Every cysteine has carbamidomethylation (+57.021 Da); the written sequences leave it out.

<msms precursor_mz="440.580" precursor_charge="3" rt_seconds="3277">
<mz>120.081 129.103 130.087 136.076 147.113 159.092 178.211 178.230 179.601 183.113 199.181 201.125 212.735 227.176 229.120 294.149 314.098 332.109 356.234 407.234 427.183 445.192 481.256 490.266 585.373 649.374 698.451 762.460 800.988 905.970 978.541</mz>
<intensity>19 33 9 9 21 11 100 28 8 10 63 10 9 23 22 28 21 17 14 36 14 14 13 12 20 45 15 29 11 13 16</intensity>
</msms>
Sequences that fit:
  LLDSEIK[+114.0429]IM[+15.9949]K: 0.99
Modified residues: a diglycine remnant of ubiquitin on K7 and oxidation on M9; Elemental formula: C57H102N14O19S; Theoretical neutral mass: 1318.7166 Da; Cleavages seen: 7 of 9; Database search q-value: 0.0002; Species: Homo sapiens; Precursor neutral mass: 1318.718 Da
Identified fragments:
129.103  y(1)-H2O
130.087  y(1)-NH3
147.113  y(1)
199.181  a(2)
201.125  internal LD-CO
227.176  b(2)
229.120  internal LD
294.149  y(2)
314.098  internal DSE-H2O
332.109  internal DSE
407.234  y(3)
445.192  internal LDSE
481.256  y(7)-NH3++
585.373  y(4)-CH4SO
649.374  y(4)
762.460  y(5)
978.541  y(7)

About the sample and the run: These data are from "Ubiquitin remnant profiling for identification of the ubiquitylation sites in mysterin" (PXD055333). Taxonomy: Homo sapiens. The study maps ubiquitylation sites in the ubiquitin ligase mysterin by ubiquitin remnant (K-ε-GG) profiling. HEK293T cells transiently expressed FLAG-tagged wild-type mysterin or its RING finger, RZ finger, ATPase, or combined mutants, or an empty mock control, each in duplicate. Conditions of this sample: strain: HEK293T; material: cells; genotype: mysterin wild type overexpression; extract: K-ε-GG ubiquitin remnant peptide enrichment. Protease for the digest: trypsin. Instrument and fragmentation method: Orbitrap Fusion Lumos, HCD.